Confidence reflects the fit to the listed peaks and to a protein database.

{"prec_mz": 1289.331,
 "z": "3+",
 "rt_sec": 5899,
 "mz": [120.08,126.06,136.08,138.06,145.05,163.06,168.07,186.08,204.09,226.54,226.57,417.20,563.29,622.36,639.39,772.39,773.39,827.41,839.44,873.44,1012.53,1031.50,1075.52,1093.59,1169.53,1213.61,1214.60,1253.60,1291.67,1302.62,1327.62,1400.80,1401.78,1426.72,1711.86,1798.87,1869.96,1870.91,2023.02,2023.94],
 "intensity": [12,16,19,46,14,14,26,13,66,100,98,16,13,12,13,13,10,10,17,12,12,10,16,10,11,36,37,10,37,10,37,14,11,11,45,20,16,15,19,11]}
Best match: AGVLANIGSAGSLSSGANSGIVIASPSTVNPNYLYTWTR
Confidence: 0.60
Fragment annotation: 136.08 imm(Y), 563.29 y4, 622.36 b7-17, 639.39 b7, 839.44 y6, 1093.59 b13-18, 1213.61 y9, 1327.62 y10, 1426.72 y11, 1711.86 y14, 1798.87 y15

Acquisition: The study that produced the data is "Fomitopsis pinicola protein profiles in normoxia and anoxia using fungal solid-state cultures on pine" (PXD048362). Sample species: Fomitopsis pinicola. Digested with trypsin. The data come from Orbitrap Exploris 480.